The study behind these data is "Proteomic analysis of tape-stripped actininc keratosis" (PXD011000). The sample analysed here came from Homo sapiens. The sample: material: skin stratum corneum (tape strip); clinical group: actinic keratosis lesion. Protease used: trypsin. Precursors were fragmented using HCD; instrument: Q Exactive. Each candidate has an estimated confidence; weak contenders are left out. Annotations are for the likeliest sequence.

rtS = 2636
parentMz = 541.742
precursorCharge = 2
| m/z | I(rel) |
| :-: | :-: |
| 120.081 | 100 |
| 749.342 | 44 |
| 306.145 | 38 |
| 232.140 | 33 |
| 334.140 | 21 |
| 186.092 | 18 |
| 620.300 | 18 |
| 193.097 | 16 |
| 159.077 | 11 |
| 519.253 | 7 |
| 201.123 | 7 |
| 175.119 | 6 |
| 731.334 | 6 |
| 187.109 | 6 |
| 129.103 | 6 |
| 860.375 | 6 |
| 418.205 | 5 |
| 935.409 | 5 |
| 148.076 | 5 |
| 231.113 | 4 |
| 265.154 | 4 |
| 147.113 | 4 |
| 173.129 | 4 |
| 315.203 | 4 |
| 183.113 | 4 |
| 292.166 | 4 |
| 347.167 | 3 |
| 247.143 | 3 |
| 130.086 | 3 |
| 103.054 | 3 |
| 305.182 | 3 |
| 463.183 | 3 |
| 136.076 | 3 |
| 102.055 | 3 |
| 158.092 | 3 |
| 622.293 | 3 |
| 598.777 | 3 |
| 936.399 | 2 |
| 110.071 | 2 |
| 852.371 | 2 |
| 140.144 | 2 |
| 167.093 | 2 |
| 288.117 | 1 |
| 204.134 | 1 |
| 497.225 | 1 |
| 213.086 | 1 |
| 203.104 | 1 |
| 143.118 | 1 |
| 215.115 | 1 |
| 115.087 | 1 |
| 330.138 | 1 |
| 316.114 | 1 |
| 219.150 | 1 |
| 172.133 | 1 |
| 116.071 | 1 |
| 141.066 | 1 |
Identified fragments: [(175.119, "y1"), (232.140, "y2"), (347.167, "y3"), (418.205, "y4"), (519.253, "y5"), (620.300, "y6"), (749.342, "y7"), (935.409, "y8"), (334.140, "b2"), (463.183, "b3"), (158.092, "y1-NH3"), (215.115, "y2-NH3"), (330.138, "y3-NH3"), (731.334, "y7-H2O"), (306.145, "a2"), (203.104, "internal-TT"), (288.117, "internal-TAD"), (316.114, "internal-E(cam)E"), (102.055, "immonium E"), (120.081, "immonium F")]
Candidate peptides:
1) FE(cam)ETTADGR (0.50)
2) (cam)-FEETTADGR (0.40)
The fragments leave the site open.
Source protein: Fatty acid-binding protein 5 (FABP5, Q01469); Neutral mass: 1081.469 Da